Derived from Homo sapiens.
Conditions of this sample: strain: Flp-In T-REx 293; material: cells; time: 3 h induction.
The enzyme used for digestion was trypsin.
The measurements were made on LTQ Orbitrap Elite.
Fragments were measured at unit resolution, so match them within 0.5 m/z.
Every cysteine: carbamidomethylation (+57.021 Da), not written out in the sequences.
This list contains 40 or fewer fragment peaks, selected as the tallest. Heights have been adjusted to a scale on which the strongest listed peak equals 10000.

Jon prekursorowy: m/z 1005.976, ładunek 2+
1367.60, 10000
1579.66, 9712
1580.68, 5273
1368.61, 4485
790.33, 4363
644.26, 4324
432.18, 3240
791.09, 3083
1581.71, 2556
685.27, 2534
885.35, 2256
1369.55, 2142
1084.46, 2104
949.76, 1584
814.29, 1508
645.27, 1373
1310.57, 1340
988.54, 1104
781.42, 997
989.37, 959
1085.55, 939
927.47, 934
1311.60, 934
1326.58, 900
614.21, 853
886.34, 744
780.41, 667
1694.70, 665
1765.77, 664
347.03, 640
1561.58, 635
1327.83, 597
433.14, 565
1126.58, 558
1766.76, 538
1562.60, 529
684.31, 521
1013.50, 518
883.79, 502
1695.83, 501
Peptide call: IK[Label:2H(4)]ADPDGPEAQAEACSGER[Label:13C(6)]
Est. probability: 0.99
Modified residues: a SILAC label on K2 and a heavy SILAC label on R19
Theoretical neutral mass: 2009.9358 Da
Share of listed intensity explained: 85%
Backbone bonds with an ion: 12 of 18
Protein's organism: Homo sapiens
Precursor neutral mass: 2009.937 Da
Order not shown by the fragments: P5-D6, P8-E9, C15-R19
Ions assigned: 432.18: b4; 433.14: b4 iso1; 614.21: y5; 644.26: b6; 645.27: b6 iso1; 685.27: y6; 780.41: b8-H2O; 781.42: b8-NH3; 790.33: y15^2+; 814.29: y7; 883.79: y17^2+; 885.35: y8; 886.34: y8 iso1; 927.47: b9; 949.76: y18^2+; 1013.50: y9; 1084.46: y10; 1085.55: y10 iso1; 1126.58: b11; 1310.57: y12; 1311.60: y12 iso1; 1326.58: b13; 1367.60: y13; 1368.61: y13 iso1; 1561.58: y15-H2O; 1579.66: y15; 1580.68: y15 iso1; 1694.70: y16; 1695.83: y16 iso1; 1765.77: y17; 1766.76: y17 iso1